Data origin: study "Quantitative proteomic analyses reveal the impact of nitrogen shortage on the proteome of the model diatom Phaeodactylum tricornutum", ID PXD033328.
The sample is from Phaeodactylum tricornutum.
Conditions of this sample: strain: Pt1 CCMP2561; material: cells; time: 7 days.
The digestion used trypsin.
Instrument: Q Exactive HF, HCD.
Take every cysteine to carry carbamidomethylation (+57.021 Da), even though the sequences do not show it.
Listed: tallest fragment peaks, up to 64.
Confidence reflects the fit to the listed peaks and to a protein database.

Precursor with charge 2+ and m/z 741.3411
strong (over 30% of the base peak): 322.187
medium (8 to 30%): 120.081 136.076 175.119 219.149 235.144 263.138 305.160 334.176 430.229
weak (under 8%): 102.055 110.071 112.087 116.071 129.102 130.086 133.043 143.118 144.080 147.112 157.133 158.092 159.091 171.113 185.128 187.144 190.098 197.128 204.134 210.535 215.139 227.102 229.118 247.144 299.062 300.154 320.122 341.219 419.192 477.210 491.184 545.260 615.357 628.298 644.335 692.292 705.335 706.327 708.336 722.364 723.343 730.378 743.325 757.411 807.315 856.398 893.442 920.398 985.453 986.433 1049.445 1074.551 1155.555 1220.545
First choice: YVAVELDM(+15.99)DPEGK
Match probability: 90%
Mods: oxidation on M8; Calculated monoisotopic mass: 1480.6756 Da; Matched intensity: 36%; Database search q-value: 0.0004; Taxon: Phaeodactylum tricornutum
Interpreted peaks:
* 102.055 = E immonium
* 129.102 = y(1)-18
* 130.086 = y(1)-17
* 136.076 = Y immonium
* 147.112 = y(1)
* 204.134 = y(2)
* 235.144 = a(2)
* 263.138 = b(2)
* 300.154 = int AVE
* 334.176 = b(3)
* 430.229 = y(4)
* 545.260 = y(5)
* 692.292 = y(6)
* 743.325 = y(7)-64
* 807.315 = y(7)
* 856.398 = y(8)-64
* 920.398 = y(8)
* 985.453 = y(9)-64
* 1049.445 = y(9)
* 1155.555 = y(11)-64